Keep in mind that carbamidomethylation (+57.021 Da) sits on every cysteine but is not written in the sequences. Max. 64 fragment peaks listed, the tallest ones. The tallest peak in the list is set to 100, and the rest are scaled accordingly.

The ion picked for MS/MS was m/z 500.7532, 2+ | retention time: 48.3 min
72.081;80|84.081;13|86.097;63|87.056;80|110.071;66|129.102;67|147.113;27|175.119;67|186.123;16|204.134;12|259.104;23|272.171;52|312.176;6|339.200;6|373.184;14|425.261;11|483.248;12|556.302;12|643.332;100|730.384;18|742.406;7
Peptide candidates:
* GSNVSMLHR (prob. 99%)
Chemical formula: C40H69N15O13S
Share of listed intensity explained: 68%
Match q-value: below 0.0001
Protein's organism: Pseudomonas putida
Measured neutral mass: 999.492 Da
Order taken from the database: G1-N3
Matched peaks: 175.119 = y(1)+, 312.176 = y(2)+, 425.261 = y(3)+, 556.302 = y(4)+, 643.332 = y(5)+, 742.406 = y(6)+, 259.104 = b(3)+, 72.081 = imm V, 86.097 = imm L/I, 87.056 = imm N, 110.071 = imm H

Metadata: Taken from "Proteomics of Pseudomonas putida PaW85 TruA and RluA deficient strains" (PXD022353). The sample originates from Pseudomonas putida KT2440. Proteolytic enzyme: trypsin. Instrument | LTQ Orbitrap XL.